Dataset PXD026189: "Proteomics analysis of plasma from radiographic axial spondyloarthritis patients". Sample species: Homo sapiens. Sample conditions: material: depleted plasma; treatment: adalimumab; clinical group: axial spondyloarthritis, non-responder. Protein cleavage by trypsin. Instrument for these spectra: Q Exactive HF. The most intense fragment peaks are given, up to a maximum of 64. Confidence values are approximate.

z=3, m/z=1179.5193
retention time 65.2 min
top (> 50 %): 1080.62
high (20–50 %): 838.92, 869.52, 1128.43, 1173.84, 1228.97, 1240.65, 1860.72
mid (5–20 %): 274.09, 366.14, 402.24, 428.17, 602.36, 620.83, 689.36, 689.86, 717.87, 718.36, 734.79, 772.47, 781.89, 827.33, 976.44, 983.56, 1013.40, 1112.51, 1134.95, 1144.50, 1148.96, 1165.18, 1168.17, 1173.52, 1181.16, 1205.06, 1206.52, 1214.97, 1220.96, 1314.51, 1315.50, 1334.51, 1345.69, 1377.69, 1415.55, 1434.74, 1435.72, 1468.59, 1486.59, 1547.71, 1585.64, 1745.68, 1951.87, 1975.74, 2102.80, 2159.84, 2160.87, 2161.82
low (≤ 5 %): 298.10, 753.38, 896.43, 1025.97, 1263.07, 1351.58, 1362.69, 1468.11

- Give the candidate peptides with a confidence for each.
  [Gln->pyro-Glu]-QC[Carbamidomethyl]RPNGMWDGETAVC[Carbamidomethyl]DNGAGHC[Carbamidomethyl]PNPGISLGAVR
Conf.: 99%

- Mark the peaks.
  y_4: 402.24
y_6 +SL: 602.36
y_8 +GI: 772.47
y_9 +P: 869.52
y_10 +N: 983.56
y_11 +P: 1080.62
y_12 +C[Carbamidomethyl]: 1240.65
y_12 2+: 620.83
y_13 +H: 1377.69
y_13 2+: 689.36
y_14 +G: 1434.74
y_14 2+: 717.87
y_15 2+ +A: 753.38
y_16 2+ +G: 781.89
y_17 2+ +N: 838.92
y_18 2+ +D: 896.43
y_19 +C[Carbamidomethyl]: 1951.87
y_19 2+: 976.44
y_20 2+ +V: 1025.97
y_24 2+: 1205.06
b_3 +[Gln->pyro-Glu]-QC[Carbamidomethyl]R: 428.17
b_7: 827.33
b_8 +W: 1013.40
b_9 +D: 1128.43
b_11 +GE: 1314.51
b_12 +T: 1415.55
b_13 +A: 1486.59
b_14 +V: 1585.64
b_15 +C[Carbamidomethyl]: 1745.68
b_16 +D: 1860.72
b_19 +NGA: 2102.80
b_20 +G: 2159.84
b_21 2+ +H: 1148.96
b_22 2+ +C[Carbamidomethyl]: 1228.97
b_24 2+ +PN: 1334.51
b_27 2+ +PGI: 1468.11
b_13-H2O: 1468.59
b_13-H2O 2+: 734.79
p-H2O 3+: 1173.52
p-NH3 3+: 1173.84
internal HC[Carbamidomethyl]: 298.10
y_13 2+ isotope: 689.86
y_14 2+ isotope: 718.36

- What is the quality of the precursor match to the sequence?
  The m/z calculates to 1179.5152, so the error is +3.5 ppm.

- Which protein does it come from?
  Complement C2 (C2, P06681), residues 130 to 162.